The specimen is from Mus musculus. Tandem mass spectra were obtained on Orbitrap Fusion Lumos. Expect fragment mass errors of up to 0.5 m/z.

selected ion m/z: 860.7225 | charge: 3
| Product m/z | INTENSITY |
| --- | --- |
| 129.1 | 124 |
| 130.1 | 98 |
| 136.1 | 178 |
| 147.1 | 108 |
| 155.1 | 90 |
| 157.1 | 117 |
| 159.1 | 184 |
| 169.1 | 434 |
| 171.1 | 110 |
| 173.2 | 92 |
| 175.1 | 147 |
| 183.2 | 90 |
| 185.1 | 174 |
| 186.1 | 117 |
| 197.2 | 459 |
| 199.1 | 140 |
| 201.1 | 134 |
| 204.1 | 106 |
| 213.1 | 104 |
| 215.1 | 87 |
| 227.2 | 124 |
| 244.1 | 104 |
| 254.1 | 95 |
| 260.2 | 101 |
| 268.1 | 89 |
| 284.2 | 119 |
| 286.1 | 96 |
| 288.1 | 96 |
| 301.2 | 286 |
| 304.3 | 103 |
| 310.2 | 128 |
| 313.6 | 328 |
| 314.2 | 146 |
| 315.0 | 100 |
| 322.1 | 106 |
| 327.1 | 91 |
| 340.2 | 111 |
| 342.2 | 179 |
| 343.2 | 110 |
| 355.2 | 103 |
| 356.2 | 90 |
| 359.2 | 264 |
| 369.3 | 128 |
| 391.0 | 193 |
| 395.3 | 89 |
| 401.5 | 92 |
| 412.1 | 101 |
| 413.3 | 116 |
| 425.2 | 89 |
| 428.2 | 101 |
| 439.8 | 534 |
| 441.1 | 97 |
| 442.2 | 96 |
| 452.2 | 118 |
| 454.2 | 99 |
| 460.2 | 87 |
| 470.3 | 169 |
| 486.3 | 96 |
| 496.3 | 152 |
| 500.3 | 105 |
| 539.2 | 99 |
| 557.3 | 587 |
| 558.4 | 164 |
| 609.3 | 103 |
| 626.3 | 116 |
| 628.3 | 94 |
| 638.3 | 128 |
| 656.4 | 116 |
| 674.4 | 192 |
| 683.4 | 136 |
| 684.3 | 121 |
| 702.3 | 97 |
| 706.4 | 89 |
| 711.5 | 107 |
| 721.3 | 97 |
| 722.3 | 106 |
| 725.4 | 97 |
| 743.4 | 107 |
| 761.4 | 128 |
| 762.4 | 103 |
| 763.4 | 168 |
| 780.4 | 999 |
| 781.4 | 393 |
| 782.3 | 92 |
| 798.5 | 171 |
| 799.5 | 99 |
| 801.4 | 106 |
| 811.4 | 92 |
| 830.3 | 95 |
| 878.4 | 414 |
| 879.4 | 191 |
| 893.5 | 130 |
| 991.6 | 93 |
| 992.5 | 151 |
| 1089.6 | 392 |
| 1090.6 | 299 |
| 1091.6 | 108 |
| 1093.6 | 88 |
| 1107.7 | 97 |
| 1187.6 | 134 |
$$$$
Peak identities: {"y1": 175.1, "y3": 359.2, "y4": 460.2, "y5": 557.3, "y8": 878.4, "y8(2+)": 439.8, "y9": 991.6, "y11": 1187.6, "b3": 304.3, "b6": 674.4, "b7": 761.4, "y6-98": 626.3, "y7-98": 683.4, "y8-98": 780.4, "y9-98": 893.5, "y10-98": 992.5, "y11-98": 1089.6, "b2-18": 199.1, "b6-18": 656.4, "b7-18": 743.4, "immonium W": 159.1, "y5 isotope": 558.4, "y8 isotope": 879.4}
Best match: ESSPSWSTDSSLEPVLPGS(ph)PTPSR
Certainty: confident, 99%
Elemental formula: C107H167N28O44P; Monoisotopic mass: 2579.1429 Da; Precursor error: +1.1 ppm; Cleavages seen: 10 of 23; Taxon: Mus musculus; Residues whose order the peaks leave open: E1-S3, P4-W6, T8-E13, P14-V15, P17-S19, P22-S23